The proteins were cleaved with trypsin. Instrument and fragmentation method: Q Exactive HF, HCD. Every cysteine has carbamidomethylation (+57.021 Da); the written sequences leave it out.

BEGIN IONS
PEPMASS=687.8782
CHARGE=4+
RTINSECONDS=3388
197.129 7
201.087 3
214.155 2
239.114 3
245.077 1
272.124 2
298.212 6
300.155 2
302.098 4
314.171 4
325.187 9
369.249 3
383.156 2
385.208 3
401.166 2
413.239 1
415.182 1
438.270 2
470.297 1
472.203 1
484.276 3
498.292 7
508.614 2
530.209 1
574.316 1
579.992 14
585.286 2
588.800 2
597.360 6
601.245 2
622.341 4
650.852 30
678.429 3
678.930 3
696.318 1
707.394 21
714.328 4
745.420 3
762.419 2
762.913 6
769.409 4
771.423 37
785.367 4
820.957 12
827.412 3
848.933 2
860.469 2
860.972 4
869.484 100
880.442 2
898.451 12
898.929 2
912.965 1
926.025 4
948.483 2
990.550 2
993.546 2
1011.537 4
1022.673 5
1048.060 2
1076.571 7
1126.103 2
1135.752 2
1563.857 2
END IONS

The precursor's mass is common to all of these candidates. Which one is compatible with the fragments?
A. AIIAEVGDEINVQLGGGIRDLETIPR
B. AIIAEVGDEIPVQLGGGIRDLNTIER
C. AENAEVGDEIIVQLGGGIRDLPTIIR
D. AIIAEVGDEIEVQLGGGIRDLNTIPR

AIIAEVGDEIPVQLGGGIRDLNTIER, choice B.

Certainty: 99%
Assignments:
- 869.484: y16++
- 771.423: y14++
- 650.852: y12++
- 707.394: y13++
- 579.992: y16+++
- 898.451: b9+
- 820.957: y15++
- 325.187: internal-PVQ
- 1076.571: y20++
- 498.292: b5+
- 197.129: internal-PV
- 298.212: b3+
- 762.913: y14-NH3++
- 597.360: b6+
- 769.409: b8+
- 302.098: internal-GDE
- 860.972: y16-NH3++
- 622.341: y11++
- 926.025: y17++
- 314.171: internal-IAE
- 1011.537: b10+
- 369.249: b4+
- 745.420: y6+
- 201.087: internal-AE
- 401.166: internal-EVGD
- 1126.103: y21++
- 990.550: y18++
- 762.419: y14-H2O++
- 1048.060: y19++
- 300.155: internal-AEV
- 272.124: internal-VGD
- 880.442: b9-H2O+
- 438.270: internal-IPVQ
- 413.239: internal-IAEV
- 245.077: internal-DE
- 470.297: a5+
- 415.182: internal-GDEI